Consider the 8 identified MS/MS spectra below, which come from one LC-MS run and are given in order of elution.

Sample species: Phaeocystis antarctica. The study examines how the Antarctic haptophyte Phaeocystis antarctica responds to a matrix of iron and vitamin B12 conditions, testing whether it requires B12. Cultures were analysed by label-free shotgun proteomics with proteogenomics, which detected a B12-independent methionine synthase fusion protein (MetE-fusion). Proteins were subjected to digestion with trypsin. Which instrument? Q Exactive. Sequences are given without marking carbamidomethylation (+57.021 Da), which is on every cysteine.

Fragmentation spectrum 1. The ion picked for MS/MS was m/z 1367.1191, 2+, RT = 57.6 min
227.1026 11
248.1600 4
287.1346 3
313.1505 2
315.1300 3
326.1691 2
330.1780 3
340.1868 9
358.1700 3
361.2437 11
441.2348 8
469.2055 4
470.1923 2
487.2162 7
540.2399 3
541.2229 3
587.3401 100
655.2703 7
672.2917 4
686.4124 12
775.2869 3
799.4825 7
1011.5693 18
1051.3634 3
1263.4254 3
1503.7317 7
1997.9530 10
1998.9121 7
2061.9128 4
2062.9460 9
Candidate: TANAEANPNAM[Oxidation]ETDEM[Oxidation]PDLVPEITK
P(correct): 90%
Could also be: n/a
Elemental formula: C112H181N29O46S2 | Stretches of unproven order: T1-N3, A6-N7, P8-E12, T13-M16, P17-D18, P21-E22, T24-K25
Peak assignments:
- int PE, 227.1026
- y(2)+, 248.1600
- b(3)+, 287.1346
- int NAE, 315.1300
- int PDL, 326.1691
- a(4)+, 330.1780
- int PEI, 340.1868
- b(4)+, 358.1700
- y(3)+, 361.2437
- int PEIT, 441.2348
- b(5)-H2O+, 469.2055
- b(5)-NH3+, 470.1923
- b(5)+, 487.2162
- b(6)-H2O+, 540.2399
- b(6)-NH3+, 541.2229
- y(5)+, 587.3401
- b(7)-NH3+, 655.2703
- b(7)+, 672.2917
- y(6)+, 686.4124
- y(7)+, 799.4825
- y(9)+, 1011.5693
- y(13)+, 1503.7317
- y(18)+, 2061.9128

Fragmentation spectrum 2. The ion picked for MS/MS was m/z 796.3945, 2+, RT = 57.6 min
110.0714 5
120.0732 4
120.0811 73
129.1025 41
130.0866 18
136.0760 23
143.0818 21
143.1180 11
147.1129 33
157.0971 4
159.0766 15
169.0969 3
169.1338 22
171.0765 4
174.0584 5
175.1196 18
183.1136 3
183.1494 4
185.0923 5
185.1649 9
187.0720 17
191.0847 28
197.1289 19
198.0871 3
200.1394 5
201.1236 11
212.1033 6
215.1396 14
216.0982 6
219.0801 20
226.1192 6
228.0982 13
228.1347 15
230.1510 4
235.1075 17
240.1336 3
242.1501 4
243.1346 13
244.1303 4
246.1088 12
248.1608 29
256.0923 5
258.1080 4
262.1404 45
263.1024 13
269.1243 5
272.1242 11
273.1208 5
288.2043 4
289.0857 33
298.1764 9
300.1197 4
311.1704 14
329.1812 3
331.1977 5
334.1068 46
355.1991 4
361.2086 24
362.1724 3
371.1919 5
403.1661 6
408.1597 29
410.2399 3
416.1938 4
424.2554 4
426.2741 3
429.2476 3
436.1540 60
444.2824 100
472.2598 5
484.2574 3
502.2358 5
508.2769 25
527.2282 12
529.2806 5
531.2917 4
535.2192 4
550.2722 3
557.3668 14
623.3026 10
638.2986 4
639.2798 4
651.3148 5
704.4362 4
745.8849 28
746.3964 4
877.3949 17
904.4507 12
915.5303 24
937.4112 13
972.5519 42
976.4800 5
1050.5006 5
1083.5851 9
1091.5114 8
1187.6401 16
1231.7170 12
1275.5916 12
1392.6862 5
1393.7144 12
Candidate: SMDASQGPNFLPVTK
P(correct): 99%
Could also be: n/a
Elemental formula: C69H110N18O23S | Stretches of unproven order: S1-M2, S5-Q6, P8-N9, P12-V13
Peak assignments:
- F immonium, 120.0811
- y(1)-H2O+, 129.1025
- y(1)-NH3+, 130.0866
- y(1)+, 147.1129
- a(2)+, 191.0847
- b(2)+, 219.0801
- y(2)-H2O+, 230.1510
- y(2)+, 248.1608
- int GPN, 269.1243
- int SQG, 273.1208
- int PVT, 298.1764
- b(3)+, 334.1068
- int GPNF, 416.1938
- y(4)-H2O+, 426.2741
- y(4)+, 444.2824
- y(5)+, 557.3668
- y(6)+, 704.4362
- y(8)+, 915.5303
- y(9)+, 972.5519
- y(10)-NH3+, 1083.5851
- y(11)+, 1187.6401

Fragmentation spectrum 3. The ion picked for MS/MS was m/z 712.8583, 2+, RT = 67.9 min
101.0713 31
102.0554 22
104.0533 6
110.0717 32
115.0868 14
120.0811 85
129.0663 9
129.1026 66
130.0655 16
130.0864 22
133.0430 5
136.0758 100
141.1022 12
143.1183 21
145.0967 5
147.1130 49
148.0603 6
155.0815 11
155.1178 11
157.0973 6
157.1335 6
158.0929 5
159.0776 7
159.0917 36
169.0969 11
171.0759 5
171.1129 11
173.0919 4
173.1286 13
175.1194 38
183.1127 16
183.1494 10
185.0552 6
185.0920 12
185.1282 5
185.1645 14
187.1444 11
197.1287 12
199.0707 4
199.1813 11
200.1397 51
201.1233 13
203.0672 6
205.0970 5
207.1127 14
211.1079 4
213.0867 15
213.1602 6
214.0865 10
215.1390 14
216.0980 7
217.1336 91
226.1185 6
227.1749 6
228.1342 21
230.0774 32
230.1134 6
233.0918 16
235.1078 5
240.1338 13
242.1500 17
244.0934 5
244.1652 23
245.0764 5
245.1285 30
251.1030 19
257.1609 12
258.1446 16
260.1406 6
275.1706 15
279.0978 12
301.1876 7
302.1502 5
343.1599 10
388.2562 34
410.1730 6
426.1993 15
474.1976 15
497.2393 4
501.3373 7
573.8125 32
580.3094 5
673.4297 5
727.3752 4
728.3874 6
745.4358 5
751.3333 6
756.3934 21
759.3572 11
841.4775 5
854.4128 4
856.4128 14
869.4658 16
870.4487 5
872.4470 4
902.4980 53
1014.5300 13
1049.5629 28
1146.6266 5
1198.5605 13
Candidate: YDPFGGDTAILQK
P(correct): 99%
Could also be: n/a
Elemental formula: C65H97N15O21 | Stretches of unproven order: Y1-D2, G5-D7, T8-A9
Peak assignments:
- Q immonium, 101.0713
- F immonium, 120.0811
- y(1)-H2O+, 129.1026
- y(1)-NH3+, 130.0864
- Y immonium, 136.0758
- y(1)+, 147.1130
- int GGD, 230.0774
- a(2)+, 251.1030
- y(2)-H2O+, 257.1609
- y(2)-NH3+, 258.1446
- y(2)+, 275.1706
- b(2)+, 279.0978
- int PFG, 302.1502
- y(3)+, 388.2562
- int PFGGD, 474.1976
- y(4)+, 501.3373
- y(11)++, 573.8125
- y(6)+, 673.4297
- y(9)+, 902.4980
- y(10)+, 1049.5629
- y(11)+, 1146.6266

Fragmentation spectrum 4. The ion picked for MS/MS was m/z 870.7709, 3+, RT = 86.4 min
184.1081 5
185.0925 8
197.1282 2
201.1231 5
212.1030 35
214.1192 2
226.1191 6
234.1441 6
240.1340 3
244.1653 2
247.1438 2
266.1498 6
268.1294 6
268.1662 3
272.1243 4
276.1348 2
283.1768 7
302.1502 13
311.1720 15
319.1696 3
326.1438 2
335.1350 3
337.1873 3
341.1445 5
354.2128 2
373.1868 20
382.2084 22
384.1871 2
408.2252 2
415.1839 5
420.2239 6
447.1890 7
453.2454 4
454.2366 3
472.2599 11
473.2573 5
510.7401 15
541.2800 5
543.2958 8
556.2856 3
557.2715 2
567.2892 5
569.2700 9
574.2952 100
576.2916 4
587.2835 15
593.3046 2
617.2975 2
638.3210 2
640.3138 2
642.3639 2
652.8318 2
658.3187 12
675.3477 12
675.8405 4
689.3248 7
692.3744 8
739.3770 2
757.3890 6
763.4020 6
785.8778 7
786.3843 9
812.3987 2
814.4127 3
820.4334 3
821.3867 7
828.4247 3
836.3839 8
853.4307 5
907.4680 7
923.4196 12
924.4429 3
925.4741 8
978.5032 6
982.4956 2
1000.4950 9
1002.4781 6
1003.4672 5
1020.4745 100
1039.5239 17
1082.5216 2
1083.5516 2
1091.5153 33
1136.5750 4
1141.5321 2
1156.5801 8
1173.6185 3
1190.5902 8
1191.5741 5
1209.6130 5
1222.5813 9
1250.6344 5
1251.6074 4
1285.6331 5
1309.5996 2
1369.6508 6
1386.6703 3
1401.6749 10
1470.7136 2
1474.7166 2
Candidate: AVPGFAVDAPGLNPNVAPSFDPASGSR
P(correct): 99%
Could also be: n/a
Elemental formula: C116H176N32O37 | Stretches of unproven order: A1-P3, G4-F5, L12-N13, P14-N15, P22-S24, G25-R27
Peak assignments:
- int NP-CO, 184.1081
- int PS, 185.0925
- int VP, 197.1282
- int NP, 212.1030
- int NV, 214.1192
- int APG, 226.1191
- b(3)+, 268.1662
- int GFA, 276.1348
- y(3)-NH3+, 302.1502
- int PNV, 311.1720
- y(3)+, 319.1696
- int NPN, 326.1438
- int DAPG, 341.1445
- int PGFA, 373.1868
- int PGLN, 382.2084
- int PSFD, 447.1890
- b(5)-H2O+, 454.2366
- b(5)+, 472.2599
- y(10)++, 510.7401
- b(6)+, 543.2958
- y(6)-H2O+, 556.2856
- y(6)-NH3+, 557.2715
- y(6)+, 574.2952
- y(12)-NH3++, 587.2835
- int PGLNPN, 593.3046
- b(7)+, 642.3639
- y(7)+, 689.3248
- b(8)-H2O+, 739.3770
- b(8)+, 757.3890
- b(9)+, 828.4247
- y(8)+, 836.3839
- b(10)-H2O+, 907.4680
- y(9)+, 923.4196
- b(10)+, 925.4741
- b(11)+, 982.4956
- y(10)-H2O+, 1002.4781
- y(10)-NH3+, 1003.4672
- y(10)+, 1020.4745
- y(11)+, 1091.5153
- y(12)+, 1190.5902
- b(13)+, 1209.6130
- y(14)+, 1401.6749

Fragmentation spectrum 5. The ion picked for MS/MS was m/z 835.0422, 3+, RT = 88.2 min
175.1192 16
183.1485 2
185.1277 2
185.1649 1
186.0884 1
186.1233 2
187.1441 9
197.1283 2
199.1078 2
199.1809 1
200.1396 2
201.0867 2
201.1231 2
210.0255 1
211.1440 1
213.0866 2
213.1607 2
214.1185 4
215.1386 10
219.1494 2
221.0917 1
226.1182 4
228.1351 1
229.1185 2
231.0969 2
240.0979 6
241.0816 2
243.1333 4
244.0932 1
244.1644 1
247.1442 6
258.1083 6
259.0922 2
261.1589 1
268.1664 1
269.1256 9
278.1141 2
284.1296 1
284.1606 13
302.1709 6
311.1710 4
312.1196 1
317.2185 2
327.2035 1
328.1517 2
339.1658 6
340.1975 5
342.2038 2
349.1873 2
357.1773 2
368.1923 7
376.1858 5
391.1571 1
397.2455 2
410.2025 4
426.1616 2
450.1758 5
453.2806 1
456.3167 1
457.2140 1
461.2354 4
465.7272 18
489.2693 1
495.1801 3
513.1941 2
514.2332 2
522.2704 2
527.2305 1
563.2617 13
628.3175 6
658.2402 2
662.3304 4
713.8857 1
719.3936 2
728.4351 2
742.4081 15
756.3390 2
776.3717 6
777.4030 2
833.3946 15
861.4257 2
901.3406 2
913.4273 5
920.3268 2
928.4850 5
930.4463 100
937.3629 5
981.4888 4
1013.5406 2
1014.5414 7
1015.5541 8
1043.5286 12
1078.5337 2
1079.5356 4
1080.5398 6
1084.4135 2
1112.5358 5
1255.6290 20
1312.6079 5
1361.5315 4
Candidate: EEANSYQDFYGGVIPGNVLCDR
P(correct): 90%
Could also be: n/a
Elemental formula: C108H159N29O38S | Stretches of unproven order: A3-D8, Y10-G12, C20-D21
Peak assignments:
- y(1)+, 175.1192
- int IP-CO, 183.1485
- int VI-CO, 185.1649
- int AN, 186.0884
- int NV-CO, 186.1233
- int EA, 201.0867
- int IP, 211.1440
- int VI, 213.1607
- int NV, 214.1185
- int YG, 221.0917
- a(2)+, 231.0969
- b(2)-H2O+, 241.0816
- int QD, 244.0932
- b(2)+, 259.0922
- int IPG, 268.1664
- int PGN, 269.1256
- int YGG, 278.1141
- b(3)-H2O+, 312.1196
- int NVL, 327.2035
- int PGNV, 368.1923
- b(4)-H2O+, 426.1616
- y(3)+, 450.1758
- y(8)-NH3++, 457.2140
- y(8)++, 465.7272
- b(5)-H2O+, 513.1941
- y(9)++, 522.2704
- y(4)+, 563.2617
- y(5)+, 662.3304
- y(6)+, 776.3717
- y(7)+, 833.3946
- y(8)-NH3+, 913.4273
- b(8)-NH3+, 920.3268
- y(8)+, 930.4463
- b(8)+, 937.3629
- y(9)+, 1043.5286
- b(9)+, 1084.4135
- b(12)+, 1361.5315

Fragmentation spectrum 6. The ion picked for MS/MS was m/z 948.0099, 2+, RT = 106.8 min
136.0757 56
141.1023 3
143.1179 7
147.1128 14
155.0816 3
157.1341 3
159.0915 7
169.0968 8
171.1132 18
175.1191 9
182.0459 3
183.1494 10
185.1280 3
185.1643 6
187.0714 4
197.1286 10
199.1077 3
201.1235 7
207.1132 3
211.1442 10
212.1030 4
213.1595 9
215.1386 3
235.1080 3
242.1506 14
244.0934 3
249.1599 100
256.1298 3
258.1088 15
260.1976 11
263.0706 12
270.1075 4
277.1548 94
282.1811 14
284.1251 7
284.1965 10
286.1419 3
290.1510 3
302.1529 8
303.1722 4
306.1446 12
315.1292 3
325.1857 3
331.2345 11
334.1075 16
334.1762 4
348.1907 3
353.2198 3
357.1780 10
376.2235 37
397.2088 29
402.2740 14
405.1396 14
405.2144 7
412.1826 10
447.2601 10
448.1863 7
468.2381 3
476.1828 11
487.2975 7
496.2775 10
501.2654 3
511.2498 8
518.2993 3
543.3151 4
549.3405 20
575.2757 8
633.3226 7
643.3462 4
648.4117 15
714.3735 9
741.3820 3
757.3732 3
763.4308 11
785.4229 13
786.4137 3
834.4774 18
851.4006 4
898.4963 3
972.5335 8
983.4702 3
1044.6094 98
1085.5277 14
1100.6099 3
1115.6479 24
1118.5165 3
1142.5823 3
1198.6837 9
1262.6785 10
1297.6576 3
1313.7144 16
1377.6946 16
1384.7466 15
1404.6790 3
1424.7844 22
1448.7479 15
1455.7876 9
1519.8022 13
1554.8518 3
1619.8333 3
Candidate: YIVAADM[Oxidation]APIADVFAALK
P(correct): 90%
Could also be: n/a
Elemental formula: C88H139N19O25S | Stretches of unproven order: Y1-I2, P9-I10
Peak assignments:
- Y immonium, 136.0757
- int AP-CO, 141.1023
- int VA-CO, 143.1179
- y(1)+, 147.1128
- int IA-CO, 157.1341
- int AP, 169.0968
- int VA, 171.1132
- int PI-CO, 183.1494
- int IA, 185.1280
- int IV-CO, 185.1643
- int AD, 187.0714
- int PI, 211.1442
- int IV, 213.1595
- int VAA, 242.1506
- a(2)+, 249.1599
- int AAD, 258.1088
- y(2)+, 260.1976
- int DM[Oxidation], 263.0706
- b(2)+, 277.1548
- int API, 282.1811
- int IVA, 284.1965
- int ADV, 286.1419
- int FAA, 290.1510
- y(3)+, 331.2345
- int ADM[Oxidation], 334.1075
- int APIA, 353.2198
- int VAAD, 357.1780
- b(3)+, 376.2235
- int PIAD, 397.2088
- y(4)+, 402.2740
- b(4)+, 447.2601
- int PIADV, 496.2775
- b(5)+, 518.2993
- y(5)+, 549.3405
- b(6)+, 633.3226
- int PIADVF, 643.3462
- y(6)+, 648.4117
- y(7)+, 763.4308
- y(8)+, 834.4774
- b(8)+, 851.4006
- y(10)+, 1044.6094
- y(11)+, 1115.6479
- y(12)-CH4SO+, 1198.6837
- y(12)+, 1262.6785
- y(13)-CH4SO+, 1313.7144
- y(13)+, 1377.6946
- y(14)-CH4SO+, 1384.7466
- y(14)+, 1448.7479
- y(15)-CH4SO+, 1455.7876
- y(15)+, 1519.8022
- y(16)-CH4SO+, 1554.8518

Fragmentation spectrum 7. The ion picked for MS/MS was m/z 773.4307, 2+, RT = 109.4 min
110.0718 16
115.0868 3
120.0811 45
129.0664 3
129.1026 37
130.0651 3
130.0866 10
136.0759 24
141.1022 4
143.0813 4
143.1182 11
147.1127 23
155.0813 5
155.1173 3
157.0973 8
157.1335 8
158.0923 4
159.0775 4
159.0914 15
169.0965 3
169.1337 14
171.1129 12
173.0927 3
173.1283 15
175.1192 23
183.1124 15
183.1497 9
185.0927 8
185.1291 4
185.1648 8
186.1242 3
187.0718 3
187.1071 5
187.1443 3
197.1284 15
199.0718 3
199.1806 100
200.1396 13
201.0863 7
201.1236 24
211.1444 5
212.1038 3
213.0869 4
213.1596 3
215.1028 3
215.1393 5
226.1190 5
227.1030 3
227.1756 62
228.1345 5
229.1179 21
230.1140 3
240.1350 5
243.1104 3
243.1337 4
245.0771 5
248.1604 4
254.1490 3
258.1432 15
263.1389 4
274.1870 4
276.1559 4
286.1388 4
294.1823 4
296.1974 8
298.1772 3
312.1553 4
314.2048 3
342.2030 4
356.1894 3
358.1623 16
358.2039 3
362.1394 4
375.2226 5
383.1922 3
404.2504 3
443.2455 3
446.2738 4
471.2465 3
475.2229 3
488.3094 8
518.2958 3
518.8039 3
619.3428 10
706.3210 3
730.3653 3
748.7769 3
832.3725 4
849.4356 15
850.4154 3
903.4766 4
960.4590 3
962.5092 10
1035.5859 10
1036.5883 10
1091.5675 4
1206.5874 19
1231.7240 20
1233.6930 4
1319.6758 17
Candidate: ILLDELTEMLVEK
P(correct): 99%
Could also be: n/a
Elemental formula: C69H120N14O23S | Stretches of unproven order: T7-E8
Peak assignments:
- y(1)-H2O+, 129.1026
- y(1)-NH3+, 130.0866
- y(1)+, 147.1127
- a(2)+, 199.1806
- b(2)+, 227.1756
- y(2)-H2O+, 258.1432
- y(2)+, 276.1559
- int LLD, 342.2030
- int LDE, 358.1623
- y(3)-NH3+, 358.2039
- int TEM, 362.1394
- y(3)+, 375.2226
- int LLDE, 471.2465
- int LTEM, 475.2229
- y(4)+, 488.3094
- y(5)+, 619.3428
- y(7)+, 849.4356
- y(8)+, 962.5092
- y(9)+, 1091.5675
- y(10)+, 1206.5874
- y(11)+, 1319.6758

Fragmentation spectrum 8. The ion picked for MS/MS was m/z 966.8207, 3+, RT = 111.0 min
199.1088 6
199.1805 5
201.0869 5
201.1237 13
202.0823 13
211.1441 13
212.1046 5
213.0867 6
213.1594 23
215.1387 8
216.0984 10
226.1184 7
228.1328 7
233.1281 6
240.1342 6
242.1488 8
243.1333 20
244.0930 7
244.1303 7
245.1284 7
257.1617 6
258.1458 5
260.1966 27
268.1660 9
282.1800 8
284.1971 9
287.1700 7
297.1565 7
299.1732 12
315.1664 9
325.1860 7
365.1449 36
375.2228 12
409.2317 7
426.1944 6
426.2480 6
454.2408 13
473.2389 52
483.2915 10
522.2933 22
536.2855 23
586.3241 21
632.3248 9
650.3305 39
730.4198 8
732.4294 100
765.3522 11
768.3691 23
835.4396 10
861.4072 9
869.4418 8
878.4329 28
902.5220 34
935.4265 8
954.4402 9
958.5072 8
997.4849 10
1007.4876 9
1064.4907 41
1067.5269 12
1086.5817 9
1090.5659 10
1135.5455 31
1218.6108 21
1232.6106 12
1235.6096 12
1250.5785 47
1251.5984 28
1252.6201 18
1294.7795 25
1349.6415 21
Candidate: QGLIAPAQELNDWLVDAGELDNPYTR
P(correct): 90%
Could also be: n/a
Elemental formula: C128H196N34O43 | Stretches of unproven order: Q1-L3, I4-A5, P6-L14, P23-R26
Peak assignments:
- int APA, 240.1342
- int DAG, 244.0930
- int GLI, 284.1971
- int PAQ, 297.1565
- b(3)+, 299.1732
- b(5)+, 483.2915
- y(4)+, 536.2855
- y(5)-H2O+, 632.3248
- y(5)+, 650.3305
- y(6)+, 765.3522
- y(7)-NH3+, 861.4072
- y(7)+, 878.4329
- y(8)+, 1007.4876
- y(9)+, 1064.4907
- y(10)+, 1135.5455
- y(11)+, 1250.5785
- y(12)+, 1349.6415